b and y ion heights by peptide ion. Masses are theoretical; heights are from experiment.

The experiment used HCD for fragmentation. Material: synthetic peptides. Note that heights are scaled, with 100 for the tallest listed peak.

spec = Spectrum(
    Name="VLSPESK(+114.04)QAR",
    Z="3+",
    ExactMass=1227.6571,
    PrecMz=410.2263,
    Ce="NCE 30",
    mz=np.array([175.12,213.16,246.16,300.19,352.20,374.21,416.72,428.23,465.24,508.76,527.78,616.35,703.38,832.43,929.48]),
    intensity=np.array([10,21,10,3,2,16,2,2,100,32,2,9,41,34,13]),
    annotation=["y1","b2","y2","b3","y5 2+","y3","y6 2+","b7 2+","y7 2+","y8 2+","b9 2+","y4","y5","y6","y7"]
)

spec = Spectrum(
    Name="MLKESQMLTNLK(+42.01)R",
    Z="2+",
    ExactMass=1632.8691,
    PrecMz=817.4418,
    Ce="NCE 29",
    mz=np.array([175.12,245.13,345.22,373.23,458.31,502.27,572.35,589.30,673.40,695.38,717.36,751.92,786.48,848.40,917.52,961.48,1045.58,1062.53,1132.61,1261.66,1289.66,1389.75,1459.76]),
    intensity=np.array([22,13,10,16,9,46,18,13,53,100,18,19,40,11,50,9,36,5,96,78,4,17,4]),
    annotation=["y1","b2","y2","b3","y3","b4","y4","b5","y5","y11 2+","b6","y12 2+","y6","b7","y7","b8","y8","b9","y9","y10","b11","y11","b12"]
)

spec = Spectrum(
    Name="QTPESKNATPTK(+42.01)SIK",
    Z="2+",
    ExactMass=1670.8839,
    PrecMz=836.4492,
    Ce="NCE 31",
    mz=np.array([147.11,230.11,260.20,347.23,517.33,608.85,715.43,721.90,772.42,816.48,887.52,1001.56,1129.66,1216.69,1345.73,1442.78]),
    intensity=np.array([6,13,4,5,5,13,40,100,5,16,17,41,10,17,4,26]),
    annotation=["y1","b2","y2","y3","y4","y11 2+","y6","y13 2+","y14 2+","y7","y8","y9","y10","y11","y12","y13"]
)

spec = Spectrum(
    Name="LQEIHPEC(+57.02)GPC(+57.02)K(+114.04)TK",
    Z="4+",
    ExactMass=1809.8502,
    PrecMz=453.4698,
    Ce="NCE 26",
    mz=np.array([147.11,242.15,245.65,248.16,311.17,322.15,371.19,374.19,397.51,402.71,424.22,443.20,480.90,482.72,484.28,490.30,504.23,521.91,523.91,532.75,547.24,555.59,566.60,581.27,595.77,621.34,650.33,661.29,664.30,720.84,747.38,785.36,804.40,847.43,964.43,1007.46,1064.48,1190.53]),
    intensity=np.array([25,76,2,89,10,4,22,68,12,15,8,8,7,10,5,100,11,5,33,81,2,7,64,9,63,22,63,7,15,9,34,6,12,4,4,3,11,2]),
    annotation=["y1","b2","y3 2+","y2","b5 2+","y7 3+","b3","y5 2+","y9 3+","y6 2+","b7 2+","y10 3+","y11 3+","y7 2+","b4","y3","b8 2+","b12 3+","y12 3+","b9 2+","y8 2+","b13 3+","y13 3+","b10 2+","y9 2+","b5","y4","b11 2+","y10 2+","y11 2+","y5","y12 2+","y6","b7","y7","b8","b9","y9"]
)

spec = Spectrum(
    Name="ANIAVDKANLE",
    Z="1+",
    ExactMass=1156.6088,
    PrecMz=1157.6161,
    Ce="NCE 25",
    mz=np.array([186.09,261.14,299.17,370.21,469.28,574.32,584.30,689.35,712.40,783.44,788.41,859.45,897.48,972.54,1010.56]),
    intensity=np.array([9,1,28,54,41,45,24,53,31,91,22,18,63,6,100]),
    annotation=["b2","y2","b3","b4","b5","y5","b6","y6","b7","b8","y7","y8","b9","y9","b10"]
)

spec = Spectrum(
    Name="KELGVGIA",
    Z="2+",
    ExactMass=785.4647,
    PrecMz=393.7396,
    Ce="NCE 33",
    mz=np.array([203.14,258.14,260.16,371.23,428.25,527.32,584.34,697.42]),
    intensity=np.array([7,11,1,11,30,17,100,12]),
    annotation=["y2","b2","y3","b3","b4","b5","b6","b7"]
)

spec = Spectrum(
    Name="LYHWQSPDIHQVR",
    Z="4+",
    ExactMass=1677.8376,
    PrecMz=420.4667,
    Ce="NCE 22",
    mz=np.array([175.12,270.16,274.19,288.83,317.84,326.70,364.68,384.21,402.25,408.20,414.21,422.55,432.74,468.24,476.25,514.24,522.59,539.30,540.28,600.29,633.32,652.39,728.35,767.42,815.38,864.47,951.50]),
    intensity=np.array([1,9,2,5,1,49,3,3,10,4,7,2,38,18,23,8,100,6,3,1,11,2,3,1,4,1,1]),
    annotation=["y1","y4 2+","y2","y7 3+","y8 3+","y5 2+","b5 2+","y6 2+","y3","b6 2+","b3","y10 3+","y7 2+","y11 3+","y8 2+","b8 2+","y12 3+","y4","y9 2+","b4","y10 2+","y5","b5","y6","b6","y7","y8"]
)